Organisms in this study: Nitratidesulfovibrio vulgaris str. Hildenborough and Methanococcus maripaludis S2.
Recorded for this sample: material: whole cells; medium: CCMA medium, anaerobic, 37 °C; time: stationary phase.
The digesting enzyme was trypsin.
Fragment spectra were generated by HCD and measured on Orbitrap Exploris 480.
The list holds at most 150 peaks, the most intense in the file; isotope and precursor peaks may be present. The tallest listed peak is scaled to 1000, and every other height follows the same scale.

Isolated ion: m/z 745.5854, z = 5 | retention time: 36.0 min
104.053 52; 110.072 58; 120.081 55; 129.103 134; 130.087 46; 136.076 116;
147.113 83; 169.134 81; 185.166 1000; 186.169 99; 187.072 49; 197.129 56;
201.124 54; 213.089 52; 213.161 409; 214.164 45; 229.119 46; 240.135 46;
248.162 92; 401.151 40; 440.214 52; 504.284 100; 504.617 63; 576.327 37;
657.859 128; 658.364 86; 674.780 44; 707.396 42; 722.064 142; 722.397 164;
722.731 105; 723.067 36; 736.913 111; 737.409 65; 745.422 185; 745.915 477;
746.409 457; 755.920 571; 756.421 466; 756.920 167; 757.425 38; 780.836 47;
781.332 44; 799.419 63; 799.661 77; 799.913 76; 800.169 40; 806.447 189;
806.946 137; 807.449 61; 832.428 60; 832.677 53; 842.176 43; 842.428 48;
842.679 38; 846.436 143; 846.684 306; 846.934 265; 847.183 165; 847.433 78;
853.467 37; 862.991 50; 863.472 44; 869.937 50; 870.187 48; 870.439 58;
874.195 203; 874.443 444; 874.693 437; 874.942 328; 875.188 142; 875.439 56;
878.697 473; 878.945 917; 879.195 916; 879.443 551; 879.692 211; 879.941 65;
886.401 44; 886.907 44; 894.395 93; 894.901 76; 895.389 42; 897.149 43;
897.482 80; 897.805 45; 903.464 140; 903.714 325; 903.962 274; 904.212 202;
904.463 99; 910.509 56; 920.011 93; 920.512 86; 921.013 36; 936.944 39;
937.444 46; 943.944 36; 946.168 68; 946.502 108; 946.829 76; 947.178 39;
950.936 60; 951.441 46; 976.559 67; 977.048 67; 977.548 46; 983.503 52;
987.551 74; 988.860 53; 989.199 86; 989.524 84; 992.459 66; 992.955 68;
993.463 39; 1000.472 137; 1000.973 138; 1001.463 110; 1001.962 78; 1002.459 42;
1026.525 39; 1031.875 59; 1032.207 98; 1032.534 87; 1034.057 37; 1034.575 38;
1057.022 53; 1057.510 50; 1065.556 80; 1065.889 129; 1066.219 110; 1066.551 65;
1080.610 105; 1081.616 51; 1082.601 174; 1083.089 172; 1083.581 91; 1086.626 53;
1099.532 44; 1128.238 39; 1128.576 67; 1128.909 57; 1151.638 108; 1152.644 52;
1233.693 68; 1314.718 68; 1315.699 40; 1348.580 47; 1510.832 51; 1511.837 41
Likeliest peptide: IVEGMTEQFMKEHPDINITPVYAGIYRETLTK 99%
Modifications: none; Precursor error: +5.9 ppm; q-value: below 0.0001; Species: Nitratidesulfovibrio vulgaris
Fragment matches:
* 185.166 = a2
* 755.920 = y13(2+)
* 756.421 = y13(2+) M+1
* 213.161 = b2
* 806.447 = y14(2+)
* 1082.601 = y19(2+)
* 756.920 = y13(2+) M+2
* 722.397 = y19(3+) M+1
* 722.064 = y19(3+)
* 1000.973 = b17(2+) M+1
* 1000.472 = b17(2+)
* 806.946 = y14(2+) M+1
* 129.103 = y1-H2O
* 1065.889 = y27(3+) M+1
* 657.859 = y11(2+)
* 136.076 = immonium Y
* 1066.219 = y27(3+) M+2
* 946.502 = y24(3+) M+1
* 1151.638 = y10
* 1080.610 = y9
* 722.731 = y19(3+) M+2
* 504.284 = y13(3+)
* 186.169 = a2 M+1
* 1032.207 = y26(3+) M+1
* 920.011 = y16(2+)
* 248.162 = y2
* 1032.534 = y26(3+) M+2
* 920.512 = y16(2+) M+1
* 658.364 = y11(2+) M+1
* 147.113 = y1
* 897.482 = y23(3+) M+1
* 1065.556 = y27(3+)
* 946.829 = y24(3+) M+2
* 1314.718 = y11
* 946.168 = y24(3+)
* 1128.576 = y29(3+) M+1
* 976.559 = y17(2+)
* 1066.551 = y27(3+) M+3
* 504.617 = y13(3+) M+1
* 807.449 = y14(2+) M+2
* 1031.875 = y26(3+)
* 110.072 = immonium H
* 1128.909 = y29(3+) M+2
* 910.509 = y7
* 120.081 = immonium F
* 1057.022 = b18(2+)
* 104.053 = immonium M
* 440.214 = internal PDIN
* 1152.644 = y10 M+1
* 1510.832 = y13
* 1081.616 = y9 M+1
* 862.991 = y15(2+)
* 130.087 = y1-NH3
* 214.164 = b2 M+1
* 897.149 = y23(3+)
* 707.396 = y12(2+)
* 1511.837 = y13 M+1
* 1128.238 = y29(3+)
* 757.425 = y13(2+) M+3
* 853.467 = y22(3+)
* 576.327 = y10(2+)
* 1034.057 = y18(2+)
* 723.067 = y19(3+) M+3
* 921.013 = y16(2+) M+2